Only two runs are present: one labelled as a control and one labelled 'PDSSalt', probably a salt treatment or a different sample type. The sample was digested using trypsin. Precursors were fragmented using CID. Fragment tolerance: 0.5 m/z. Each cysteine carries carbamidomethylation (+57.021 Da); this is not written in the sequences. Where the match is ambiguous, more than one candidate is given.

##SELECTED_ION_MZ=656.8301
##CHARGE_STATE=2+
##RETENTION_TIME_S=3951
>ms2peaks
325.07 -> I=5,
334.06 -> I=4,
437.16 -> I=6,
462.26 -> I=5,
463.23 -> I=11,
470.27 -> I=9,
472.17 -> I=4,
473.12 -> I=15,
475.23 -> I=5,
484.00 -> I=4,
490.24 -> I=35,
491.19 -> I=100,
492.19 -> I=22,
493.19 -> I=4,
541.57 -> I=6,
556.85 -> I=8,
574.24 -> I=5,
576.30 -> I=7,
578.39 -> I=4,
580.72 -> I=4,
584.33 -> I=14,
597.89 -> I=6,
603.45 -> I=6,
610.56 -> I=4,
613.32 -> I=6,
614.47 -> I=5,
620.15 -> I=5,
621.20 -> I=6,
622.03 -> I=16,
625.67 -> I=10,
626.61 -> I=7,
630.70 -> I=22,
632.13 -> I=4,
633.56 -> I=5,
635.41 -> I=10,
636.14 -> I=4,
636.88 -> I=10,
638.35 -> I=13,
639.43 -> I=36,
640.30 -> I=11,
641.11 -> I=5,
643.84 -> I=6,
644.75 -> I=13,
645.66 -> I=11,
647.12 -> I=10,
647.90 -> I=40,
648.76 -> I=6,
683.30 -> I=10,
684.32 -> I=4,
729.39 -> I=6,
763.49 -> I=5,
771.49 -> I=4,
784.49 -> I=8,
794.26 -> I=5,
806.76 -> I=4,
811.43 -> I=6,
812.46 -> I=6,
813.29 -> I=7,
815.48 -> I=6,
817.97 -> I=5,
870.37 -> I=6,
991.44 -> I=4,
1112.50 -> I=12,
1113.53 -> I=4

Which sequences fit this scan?
SLSDVQVFDFR
Conf.: 99%

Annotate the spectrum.
y3: 437.16
y4: 584.33
y5: 683.30
y6: 811.43
y9: 1112.50
b7: 729.39
b9: 991.44
p-H2O++: 647.90
y5 iso1: 684.32
y9 iso1: 1113.53

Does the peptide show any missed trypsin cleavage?
Zero missed sites.

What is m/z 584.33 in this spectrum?
m/z 584.33: y4, the last 4 residues (FDFR), charge 1+.

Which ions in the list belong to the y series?
y3, y4, y5, y6 and y9.

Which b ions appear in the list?
b7 and b9.